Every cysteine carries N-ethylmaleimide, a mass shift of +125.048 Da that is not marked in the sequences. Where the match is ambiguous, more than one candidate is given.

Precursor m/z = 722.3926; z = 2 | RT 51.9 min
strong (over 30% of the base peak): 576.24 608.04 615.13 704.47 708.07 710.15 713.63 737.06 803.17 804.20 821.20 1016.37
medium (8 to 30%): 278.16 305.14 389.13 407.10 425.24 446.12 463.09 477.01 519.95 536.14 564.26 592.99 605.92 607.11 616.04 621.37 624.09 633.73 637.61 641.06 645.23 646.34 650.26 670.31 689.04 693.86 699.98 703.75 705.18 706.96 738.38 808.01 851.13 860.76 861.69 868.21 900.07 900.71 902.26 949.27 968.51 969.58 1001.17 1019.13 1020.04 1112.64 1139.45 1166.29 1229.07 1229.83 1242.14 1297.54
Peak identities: 803.17 = y8; 804.20 = y8 M+1; 576.24 = y6; 713.63 = precursor-H2O++; 1016.37 = y10; 608.04 = y12++; 463.09 = y5; 641.06 = b6; 624.09 = b6-NH3; 1297.54 = b13; 902.26 = y9; 868.21 = b8; 1139.45 = b11; 305.14 = y3; 389.13 = y4-NH3; 446.12 = y5-NH3
Candidates, best first:
1. LDAQNVNILGTSAK: 0.99
Modified residues: none | Elemental formula: C61H106N18O22 | Bonds covered: 8 of 13 | Neutral mass: 1442.771 Da | Residues the ladder does not order: L1-D2, A3-Q4, N7-I8, G10-T11, S12-A13

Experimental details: Proteins were proteolysed with trypsin. Acquired on Orbitrap Fusion Lumos with CID. Fragment m/z values are accurate only to about 0.5.